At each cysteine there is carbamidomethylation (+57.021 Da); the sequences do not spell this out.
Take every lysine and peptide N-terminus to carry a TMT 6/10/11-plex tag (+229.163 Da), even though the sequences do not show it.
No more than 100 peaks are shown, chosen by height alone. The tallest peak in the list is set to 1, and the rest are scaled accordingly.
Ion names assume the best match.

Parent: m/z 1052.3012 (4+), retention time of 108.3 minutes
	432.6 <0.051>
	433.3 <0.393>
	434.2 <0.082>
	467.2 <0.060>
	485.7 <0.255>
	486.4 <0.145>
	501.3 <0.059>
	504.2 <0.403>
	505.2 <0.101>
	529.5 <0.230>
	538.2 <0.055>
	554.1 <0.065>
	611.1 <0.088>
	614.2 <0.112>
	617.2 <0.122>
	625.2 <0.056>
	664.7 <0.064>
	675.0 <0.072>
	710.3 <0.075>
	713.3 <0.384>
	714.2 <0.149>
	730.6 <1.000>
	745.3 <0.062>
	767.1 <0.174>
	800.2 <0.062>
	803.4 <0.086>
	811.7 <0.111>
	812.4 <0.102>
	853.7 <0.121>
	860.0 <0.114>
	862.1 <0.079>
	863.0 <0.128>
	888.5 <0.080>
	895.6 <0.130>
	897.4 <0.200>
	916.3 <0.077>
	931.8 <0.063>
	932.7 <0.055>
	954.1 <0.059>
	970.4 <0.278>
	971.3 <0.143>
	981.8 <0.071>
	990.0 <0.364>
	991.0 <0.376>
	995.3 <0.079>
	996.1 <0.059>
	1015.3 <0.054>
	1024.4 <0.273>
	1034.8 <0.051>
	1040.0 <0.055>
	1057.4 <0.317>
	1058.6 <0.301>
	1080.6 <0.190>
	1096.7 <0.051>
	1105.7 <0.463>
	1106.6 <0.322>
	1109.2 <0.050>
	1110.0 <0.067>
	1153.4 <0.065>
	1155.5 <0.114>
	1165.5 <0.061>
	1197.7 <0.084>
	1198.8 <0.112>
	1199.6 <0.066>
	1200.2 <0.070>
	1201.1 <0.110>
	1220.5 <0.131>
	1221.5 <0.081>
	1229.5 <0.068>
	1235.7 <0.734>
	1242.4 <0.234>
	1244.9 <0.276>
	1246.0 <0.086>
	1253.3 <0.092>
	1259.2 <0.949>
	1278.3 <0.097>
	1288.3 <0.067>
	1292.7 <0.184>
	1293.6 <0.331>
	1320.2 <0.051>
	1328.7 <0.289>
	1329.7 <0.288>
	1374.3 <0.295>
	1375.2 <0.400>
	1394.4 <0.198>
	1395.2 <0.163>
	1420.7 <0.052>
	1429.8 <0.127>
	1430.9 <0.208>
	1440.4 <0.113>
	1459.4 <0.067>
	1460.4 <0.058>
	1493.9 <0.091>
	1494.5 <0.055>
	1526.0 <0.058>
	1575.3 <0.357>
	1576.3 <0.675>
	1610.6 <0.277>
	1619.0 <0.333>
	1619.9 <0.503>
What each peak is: [(433.3, "y2"), (504.2, "y3"), (617.2, "y4"), (745.3, "y5"), (970.4, "y7"), (485.7, "y7^2"), (1057.4, "y8"), (529.5, "y8^2"), (1220.5, "y9"), (675.0, "y10^2"), (710.3, "y11^2"), (767.1, "y12^2"), (860.0, "y14^2"), (895.6, "y15^2"), (1105.7, "y19^2"), (1155.5, "y20^2"), (1198.8, "y21^2"), (1242.4, "y22^2"), (1292.7, "y23^2"), (1374.3, "y24^2"), (501.3, "b3"), (614.2, "b4"), (713.3, "b5"), (800.2, "b6"), (1459.4, "b12"), (1080.6, "b18^2"), (1244.9, "b22^2"), (1394.4, "b25^2"), (1429.8, "b26^2"), (1493.9, "b27^2"), (1575.3, "b28^2"), (1619.0, "b29^2"), (897.4, "b7-NH3"), (1235.7, "b22-H2O^2"), (1420.7, "b26-H2O^2"), (1024.4, "y18^2 or b8-H2O"), (1328.7, "b11 or b24-H2O^2"), (434.2, "y2 M+1"), (505.2, "y3 M+1"), (714.2, "b5 M+1"), (971.3, "y7 M+1"), (1221.5, "y9 M+1"), (1460.4, "b12 M+1")]
Shortlist: {"ASLLVSNQN[+0.9840]GNMYTSSVYGSLASVLAQYSPQQLAGK": "moderate", "ASLLVSN[+0.9840]QNGNMYTSSVYGSLASVLAQYSPQQLAGK": "very low", "ASLLVSNQNGN[+0.9840]MYTSSVYGSLASVLAQYSPQQLAGK": "very low"}
Source protein: Hydroxymethylglutaryl-CoA synthase, cytoplasmic (Hmgcs1, Q8JZK9)
Neutral mass: 4205.176 Da

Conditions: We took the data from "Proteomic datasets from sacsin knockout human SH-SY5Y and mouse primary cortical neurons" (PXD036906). Sample from Mus musculus. Proteolytic enzyme: trypsin. Acquired with CID fragmentation. Fragment masses are of low resolution, good to about 0.5 m/z.